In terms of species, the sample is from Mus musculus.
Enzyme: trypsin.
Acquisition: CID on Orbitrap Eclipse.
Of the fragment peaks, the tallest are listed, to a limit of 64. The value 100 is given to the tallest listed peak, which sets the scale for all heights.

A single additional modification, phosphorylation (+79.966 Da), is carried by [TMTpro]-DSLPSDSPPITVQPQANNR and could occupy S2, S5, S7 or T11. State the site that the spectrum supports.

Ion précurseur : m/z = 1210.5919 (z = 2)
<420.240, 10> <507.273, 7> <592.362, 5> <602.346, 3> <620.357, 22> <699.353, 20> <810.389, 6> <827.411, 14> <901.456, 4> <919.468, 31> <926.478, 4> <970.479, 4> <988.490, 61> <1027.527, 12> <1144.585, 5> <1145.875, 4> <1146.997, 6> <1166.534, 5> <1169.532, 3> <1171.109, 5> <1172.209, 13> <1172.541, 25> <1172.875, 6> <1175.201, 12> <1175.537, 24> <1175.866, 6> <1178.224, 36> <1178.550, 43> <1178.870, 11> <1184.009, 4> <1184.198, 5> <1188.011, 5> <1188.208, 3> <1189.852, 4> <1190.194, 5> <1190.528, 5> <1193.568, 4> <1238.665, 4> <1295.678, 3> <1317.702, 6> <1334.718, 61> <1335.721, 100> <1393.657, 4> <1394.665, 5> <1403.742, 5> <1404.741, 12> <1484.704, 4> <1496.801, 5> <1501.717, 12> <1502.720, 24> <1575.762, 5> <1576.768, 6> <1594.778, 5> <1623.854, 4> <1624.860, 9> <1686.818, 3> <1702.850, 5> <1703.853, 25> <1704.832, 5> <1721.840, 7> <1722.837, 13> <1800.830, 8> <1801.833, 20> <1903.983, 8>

The position is S7, as in [TMTpro]-DSLPSDS[Phospho]PPITVQPQANNR. When tested against b6 at 919.468 and y13 at 1501.717, the placement at S7 holds and the placement at S5 does not. y9 at 1027.527, y12 at 1334.718 and b10 at 1393.657 will fit S7 but will not fit T11. S7 fits b3 at 620.357, b6 at 919.468 and y13 at 1501.717; the alternative, S2, fails to.

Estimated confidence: firm, 99%
Identified fragments: 699.35 (y6) | 827.41 (y7) | 926.48 (y8) | 1027.53 (y9) | 1334.72 (y12) | 1501.72 (y13) | 1800.83 (y16) | 420.24 (b1) | 507.27 (b2) | 620.36 (b3) | 919.47 (b6) | 1393.66 (b10) | 1721.84 (b13) | 810.39 (y7-NH3) | 1403.74 (y13-H3PO4) | 1702.85 (y16-H3PO4) | 602.35 (b3-H2O) | 901.46 (b6-H2O) | 988.49 (b7-H3PO4) | 1295.68 (b10-H3PO4) | 1575.76 (b12-H2O) | 1623.85 (b13-H3PO4) | 592.36 (a3) | 1394.67 (b10 M+1) | 1576.77 (b12-H2O M+1) | 1722.84 (b13 M+1)